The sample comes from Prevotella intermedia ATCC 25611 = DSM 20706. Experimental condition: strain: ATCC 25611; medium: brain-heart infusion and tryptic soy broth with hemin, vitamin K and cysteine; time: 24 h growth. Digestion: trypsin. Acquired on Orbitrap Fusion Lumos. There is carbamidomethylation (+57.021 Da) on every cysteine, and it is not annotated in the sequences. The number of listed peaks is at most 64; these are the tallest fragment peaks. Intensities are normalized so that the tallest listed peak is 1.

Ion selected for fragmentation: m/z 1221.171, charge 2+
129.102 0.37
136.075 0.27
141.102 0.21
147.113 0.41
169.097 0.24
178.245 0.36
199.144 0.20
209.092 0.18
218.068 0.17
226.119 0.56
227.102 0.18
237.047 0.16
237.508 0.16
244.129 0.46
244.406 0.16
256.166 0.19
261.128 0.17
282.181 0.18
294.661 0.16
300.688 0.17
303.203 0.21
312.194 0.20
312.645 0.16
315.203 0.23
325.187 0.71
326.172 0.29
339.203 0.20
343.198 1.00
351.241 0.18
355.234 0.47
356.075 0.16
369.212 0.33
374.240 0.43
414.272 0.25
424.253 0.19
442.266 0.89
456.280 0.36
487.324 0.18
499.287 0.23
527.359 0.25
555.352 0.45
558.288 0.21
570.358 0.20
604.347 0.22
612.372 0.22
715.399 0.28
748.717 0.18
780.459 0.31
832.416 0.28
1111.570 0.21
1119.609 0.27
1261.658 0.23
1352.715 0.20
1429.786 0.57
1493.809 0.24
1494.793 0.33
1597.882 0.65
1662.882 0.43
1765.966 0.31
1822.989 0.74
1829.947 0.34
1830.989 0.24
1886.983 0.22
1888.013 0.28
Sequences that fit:
1. DKVVIGPAPAPITEYELM[+15.9949]IAGIK - 90%
Molecular formula: C112H185N25O33S; Explained intensity: 59%; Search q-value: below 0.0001; Order taken from the database: D1-K2, P7-A8, P9-A10, P11-I22
Fragment ions: 129.102 [y1-H2O], 136.075 [imm(Y)], 147.113 [y1], 226.119 [b2-H2O], 227.102 [b2-NH3], 244.129 [b2], 282.181 [int(API)], 312.194 [int(PIT)], 315.203 [a3], 325.187 [b3-H2O], 326.172 [b3-NH3], 339.203 [int(IGPA)], 343.198 [b3], 355.234 [int(IAGI)], 414.272 [a4], 424.253 [b4-H2O], 442.266 [b4], 527.359 [a5], 555.352 [b5], 612.372 [b6], 780.459 [b8], 1429.786 [y13-CH4SO], 1493.809 [y13], 1597.882 [y15-CH4SO], 1662.882 [b16-H2O], 1765.966 [y17-CH4SO], 1822.989 [y18-CH4SO], 1829.947 [y17], 1886.983 [y18]